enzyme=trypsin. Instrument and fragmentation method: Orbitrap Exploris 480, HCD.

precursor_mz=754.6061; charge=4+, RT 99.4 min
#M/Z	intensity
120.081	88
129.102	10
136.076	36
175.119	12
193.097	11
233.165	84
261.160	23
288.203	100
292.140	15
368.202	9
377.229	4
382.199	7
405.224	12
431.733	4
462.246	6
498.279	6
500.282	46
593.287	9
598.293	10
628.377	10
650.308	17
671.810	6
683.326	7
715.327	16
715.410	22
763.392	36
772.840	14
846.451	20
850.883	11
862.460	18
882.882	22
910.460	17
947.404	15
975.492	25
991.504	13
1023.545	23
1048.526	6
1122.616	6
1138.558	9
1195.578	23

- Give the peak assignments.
  imm. F 120.081
imm. Y 136.076
y1 175.119
a2 233.165
b2 261.160
y2 288.203
internal-PGH 292.140
internal-LPGH 405.224
internal-PGHLG 462.246
y4 500.282
internal-PGHLGM 593.287
y10++ 598.293
y5 628.377
y11++ 671.810
y12-CH4SO++ 683.326
y12++ 715.327
y6 715.410
y13++ 772.840
y7 846.451
y15-CH4SO++ 850.883
y15++ 882.882
b9 910.460
y16++ 947.404
y8 975.492
b10 1023.545
b11 1122.616
y9 1138.558
y10 1195.578

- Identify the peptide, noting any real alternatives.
  FLPGHLGMGLVEGYDSM[+15.9949]GYEMSKPDLR
Reliability: very strong

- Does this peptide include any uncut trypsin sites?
  Missed cleavages: none.

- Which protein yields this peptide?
  DNA topoisomerase 3-alpha (TOP3A, Q13472), residues 559 to 585.

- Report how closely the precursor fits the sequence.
  The expected m/z is 754.6067, making the error -0.8 ppm.

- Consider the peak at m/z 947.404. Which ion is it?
  The peak at m/z 947.404 is assigned to y16++, which represents the last 16 residues (EGYDSMGYEMSKPDLR), charge 2+.